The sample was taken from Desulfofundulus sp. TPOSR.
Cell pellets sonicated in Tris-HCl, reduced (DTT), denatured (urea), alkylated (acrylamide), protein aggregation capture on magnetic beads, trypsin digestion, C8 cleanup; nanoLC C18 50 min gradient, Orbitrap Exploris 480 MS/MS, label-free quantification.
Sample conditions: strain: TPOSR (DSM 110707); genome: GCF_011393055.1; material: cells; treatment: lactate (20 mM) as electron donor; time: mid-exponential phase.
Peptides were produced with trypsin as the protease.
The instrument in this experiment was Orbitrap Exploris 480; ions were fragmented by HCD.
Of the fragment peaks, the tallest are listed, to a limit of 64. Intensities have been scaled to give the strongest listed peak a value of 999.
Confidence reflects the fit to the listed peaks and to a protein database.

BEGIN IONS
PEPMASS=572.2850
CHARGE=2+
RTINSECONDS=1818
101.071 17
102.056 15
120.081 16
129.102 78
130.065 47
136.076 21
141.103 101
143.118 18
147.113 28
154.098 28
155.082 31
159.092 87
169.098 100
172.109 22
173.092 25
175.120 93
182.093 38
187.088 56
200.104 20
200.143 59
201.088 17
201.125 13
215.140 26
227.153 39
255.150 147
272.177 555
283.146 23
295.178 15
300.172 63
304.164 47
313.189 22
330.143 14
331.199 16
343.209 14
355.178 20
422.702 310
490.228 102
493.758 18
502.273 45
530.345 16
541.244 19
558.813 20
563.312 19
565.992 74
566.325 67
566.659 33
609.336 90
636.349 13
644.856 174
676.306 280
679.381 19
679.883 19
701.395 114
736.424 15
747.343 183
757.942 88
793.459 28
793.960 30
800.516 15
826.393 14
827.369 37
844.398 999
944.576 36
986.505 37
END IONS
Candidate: WIPAWGEER
Est. probability: 0.99
Lower-ranked matches: n/a
Mods: none
Error: +4.0 ppm
Intensity explained: 63%
Measured neutral mass: 1142.555 Da
Residues the ladder does not order: W1-I2, G6-E7
Assigned peaks: 175.120: y1 | 304.164: y2 | 490.228: y4 | 676.306: y5 | 747.343: y6 | 844.398: y7 | 422.702: y7 2+ | 300.172: b2 | 330.143: y5-NH3 2+ | 826.393: y7-H2O | 827.369: y7-NH3 | 272.177: a2 | 141.103: int PA-CO | 169.098: int PA | 355.178: int PAW | 541.244: int PAWGE | 102.056: imm. E | 159.092: imm. W